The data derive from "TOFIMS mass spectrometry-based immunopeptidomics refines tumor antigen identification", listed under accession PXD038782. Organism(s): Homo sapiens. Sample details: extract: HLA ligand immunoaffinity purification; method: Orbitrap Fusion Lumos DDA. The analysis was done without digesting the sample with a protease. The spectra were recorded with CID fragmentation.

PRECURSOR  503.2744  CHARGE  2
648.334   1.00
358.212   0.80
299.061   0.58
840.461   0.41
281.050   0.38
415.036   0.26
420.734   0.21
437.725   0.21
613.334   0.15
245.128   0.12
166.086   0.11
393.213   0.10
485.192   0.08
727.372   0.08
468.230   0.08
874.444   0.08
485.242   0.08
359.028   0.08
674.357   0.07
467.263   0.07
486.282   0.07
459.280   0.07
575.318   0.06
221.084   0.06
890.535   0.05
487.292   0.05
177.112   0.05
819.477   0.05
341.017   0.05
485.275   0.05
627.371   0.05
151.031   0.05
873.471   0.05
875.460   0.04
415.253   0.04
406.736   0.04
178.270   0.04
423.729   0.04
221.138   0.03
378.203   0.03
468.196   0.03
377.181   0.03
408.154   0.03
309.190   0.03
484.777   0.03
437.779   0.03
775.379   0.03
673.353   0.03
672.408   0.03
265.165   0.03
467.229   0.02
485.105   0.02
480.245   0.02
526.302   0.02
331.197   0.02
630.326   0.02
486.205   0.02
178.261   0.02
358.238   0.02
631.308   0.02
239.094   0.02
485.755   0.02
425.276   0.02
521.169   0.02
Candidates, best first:
1. PFIPASNLF: 60%
2. PFLPASNLF: 35%
Peaks accounted for under the best match: y1 (166.09), b2 (245.13), b3 (358.21), y3 (393.21), y4 (480.25), b5 (526.30), b6 (613.33), y6-H2O (630.33), y6-NH3 (631.31), y6 (648.33), b7 (727.37), b8 (840.46)